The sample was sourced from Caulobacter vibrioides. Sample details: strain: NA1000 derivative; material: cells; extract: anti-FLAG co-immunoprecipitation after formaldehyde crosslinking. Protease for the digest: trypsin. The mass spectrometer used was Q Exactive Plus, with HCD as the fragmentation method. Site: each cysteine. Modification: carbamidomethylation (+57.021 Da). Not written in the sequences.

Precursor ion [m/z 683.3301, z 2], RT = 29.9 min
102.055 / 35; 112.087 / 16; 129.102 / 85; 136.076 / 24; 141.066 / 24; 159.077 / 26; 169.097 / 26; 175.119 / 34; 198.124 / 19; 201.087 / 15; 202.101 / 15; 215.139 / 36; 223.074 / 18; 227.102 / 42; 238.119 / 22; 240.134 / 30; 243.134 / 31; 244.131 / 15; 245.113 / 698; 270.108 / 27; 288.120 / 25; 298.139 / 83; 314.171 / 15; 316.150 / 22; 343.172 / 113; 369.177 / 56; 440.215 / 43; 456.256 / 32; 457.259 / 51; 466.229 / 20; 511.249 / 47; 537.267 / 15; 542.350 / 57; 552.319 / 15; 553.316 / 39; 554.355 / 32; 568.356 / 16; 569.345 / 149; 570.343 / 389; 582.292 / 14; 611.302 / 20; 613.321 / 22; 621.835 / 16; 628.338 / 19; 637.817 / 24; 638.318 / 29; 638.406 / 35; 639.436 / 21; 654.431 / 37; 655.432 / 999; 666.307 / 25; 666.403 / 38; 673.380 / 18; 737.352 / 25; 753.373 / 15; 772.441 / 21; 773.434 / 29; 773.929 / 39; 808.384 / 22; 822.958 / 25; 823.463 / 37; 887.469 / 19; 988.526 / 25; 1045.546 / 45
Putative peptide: ELAPEAPAAEAAPE
Estimated confidence: fair
Assigned peaks: 245.113 is y2, 316.150 is y3, 243.134 is b2, 314.171 is b3, 611.302 is b6, 227.102 is y2-H2O, 298.139 is y3-H2O, 369.177 is y4-H2O, 737.352 is y8-H2O, 808.384 is y9-H2O, 102.055 is a1, 215.139 is a2, 240.134 is APA internal, 440.215 is PAAEA internal, 466.229 is PEAPA internal, 511.249 is PAAEAA internal, 537.267 is PEAPAA internal